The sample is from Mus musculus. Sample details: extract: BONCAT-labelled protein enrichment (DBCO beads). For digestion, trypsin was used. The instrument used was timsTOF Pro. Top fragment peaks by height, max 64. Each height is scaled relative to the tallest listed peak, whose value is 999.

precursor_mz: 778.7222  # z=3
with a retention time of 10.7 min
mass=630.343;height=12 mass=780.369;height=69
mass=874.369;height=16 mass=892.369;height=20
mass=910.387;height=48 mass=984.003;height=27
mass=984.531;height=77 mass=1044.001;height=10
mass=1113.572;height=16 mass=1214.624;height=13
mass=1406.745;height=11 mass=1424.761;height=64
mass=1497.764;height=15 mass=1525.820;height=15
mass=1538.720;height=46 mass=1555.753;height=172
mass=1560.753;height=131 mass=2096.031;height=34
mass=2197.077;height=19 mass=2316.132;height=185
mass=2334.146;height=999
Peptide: HTEPNETTPLTEPEKGPVETK - near certain, 99%
Modified residues: none | Precursor mass error: +2.6 ppm | Share of listed intensity explained: 68% | Cleavages seen: 10 of 20 | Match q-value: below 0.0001 | Observed mass: 2333.145 Da
Assigned peaks: [(2334.146, "prec"), (984.531, "y9"), (1424.761, "y13"), (910.387, "b8"), (2096.031, "y19"), (984.003, "y18(2+)"), (892.369, "b8-H2O"), (2197.077, "y20"), (1113.572, "y10"), (1525.820, "y14"), (1214.624, "y11"), (630.343, "y6"), (1406.745, "y13-H2O"), (1044.001, "b19(2+)")]